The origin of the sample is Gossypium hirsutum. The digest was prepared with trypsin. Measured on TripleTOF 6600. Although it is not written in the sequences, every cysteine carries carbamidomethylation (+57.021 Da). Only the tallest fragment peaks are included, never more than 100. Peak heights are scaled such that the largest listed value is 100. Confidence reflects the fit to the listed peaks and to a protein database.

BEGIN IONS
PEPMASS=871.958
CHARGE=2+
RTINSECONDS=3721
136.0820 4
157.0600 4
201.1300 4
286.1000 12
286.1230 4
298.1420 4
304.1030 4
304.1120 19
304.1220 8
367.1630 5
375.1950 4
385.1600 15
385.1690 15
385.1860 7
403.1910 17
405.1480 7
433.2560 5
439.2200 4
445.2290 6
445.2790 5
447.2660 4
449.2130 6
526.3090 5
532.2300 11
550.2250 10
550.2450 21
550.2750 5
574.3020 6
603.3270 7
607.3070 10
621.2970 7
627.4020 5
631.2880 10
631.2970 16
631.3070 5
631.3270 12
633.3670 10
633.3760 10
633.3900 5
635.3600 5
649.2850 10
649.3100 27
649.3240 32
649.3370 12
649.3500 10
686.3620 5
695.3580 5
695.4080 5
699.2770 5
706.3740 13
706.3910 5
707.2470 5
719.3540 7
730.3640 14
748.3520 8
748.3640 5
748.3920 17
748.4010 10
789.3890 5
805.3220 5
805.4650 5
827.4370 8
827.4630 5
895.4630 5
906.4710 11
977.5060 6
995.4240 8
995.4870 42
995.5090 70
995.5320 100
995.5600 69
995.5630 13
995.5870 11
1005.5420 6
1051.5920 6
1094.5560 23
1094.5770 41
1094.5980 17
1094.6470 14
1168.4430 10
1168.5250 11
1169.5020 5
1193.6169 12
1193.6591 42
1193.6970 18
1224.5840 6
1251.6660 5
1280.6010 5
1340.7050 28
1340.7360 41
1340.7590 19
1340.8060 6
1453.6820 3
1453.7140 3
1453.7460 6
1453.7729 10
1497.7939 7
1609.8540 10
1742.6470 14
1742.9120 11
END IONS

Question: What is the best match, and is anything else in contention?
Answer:
- SDTVFVVPAGHPFVTVA (0.99)

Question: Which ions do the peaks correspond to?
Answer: 286.10 b3-H2O, 304.11 b3, 385.17 b4-H2O, 445.28 internal VFVV, 532.23 b5-H2O, 550.25 b5, 631.31 b6-H2O, 633.37 y6, 649.32 b6, 730.36 b7-H2O, 748.39 b7, 827.44 y8, 977.51 y10-H2O, 995.53 y10, 1094.60 y11, 1193.66 y12, 1340.74 y13, 1453.75 b14, 1742.91 prec